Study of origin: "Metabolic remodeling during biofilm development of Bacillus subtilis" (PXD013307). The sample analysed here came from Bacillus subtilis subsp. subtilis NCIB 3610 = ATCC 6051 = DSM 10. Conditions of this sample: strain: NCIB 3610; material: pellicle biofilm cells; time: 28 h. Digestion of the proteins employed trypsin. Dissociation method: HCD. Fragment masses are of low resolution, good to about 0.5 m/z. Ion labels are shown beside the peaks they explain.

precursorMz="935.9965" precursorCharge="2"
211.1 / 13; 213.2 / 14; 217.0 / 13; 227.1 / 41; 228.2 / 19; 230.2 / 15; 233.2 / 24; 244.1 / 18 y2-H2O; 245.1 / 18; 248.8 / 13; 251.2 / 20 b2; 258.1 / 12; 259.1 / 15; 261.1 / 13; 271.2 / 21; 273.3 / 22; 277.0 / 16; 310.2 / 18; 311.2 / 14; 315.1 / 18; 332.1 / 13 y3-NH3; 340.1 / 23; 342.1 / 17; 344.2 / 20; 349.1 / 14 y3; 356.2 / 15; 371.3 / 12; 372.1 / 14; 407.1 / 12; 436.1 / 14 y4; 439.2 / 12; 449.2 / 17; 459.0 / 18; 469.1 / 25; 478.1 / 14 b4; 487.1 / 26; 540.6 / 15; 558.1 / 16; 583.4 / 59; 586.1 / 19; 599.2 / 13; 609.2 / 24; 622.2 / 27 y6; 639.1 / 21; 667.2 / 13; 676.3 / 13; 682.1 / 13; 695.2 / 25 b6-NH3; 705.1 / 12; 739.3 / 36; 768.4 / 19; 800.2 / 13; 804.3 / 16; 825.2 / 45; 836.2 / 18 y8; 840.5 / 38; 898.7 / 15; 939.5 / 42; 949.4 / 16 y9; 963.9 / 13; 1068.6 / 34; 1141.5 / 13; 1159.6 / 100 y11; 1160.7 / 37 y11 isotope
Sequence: YSLNSFPILTLSVSSDK
Chance of being right: 0.99
Other candidates: n/a
Molecular formula: C85H135N19O28
Mass error: +3.2 ppm
Backbone bonds with an ion: 8 of 16
Protein match: Swarming motility protein SwrC (swrC, O31501)
Protein positions: 130-146
Species: Bacillus subtilis
Observed mass: 1869.978 Da
Order taken from the database: Y1-S2, L3-N4, S5-F6, P7-I8, T10-L11, S12-V13, S15-K17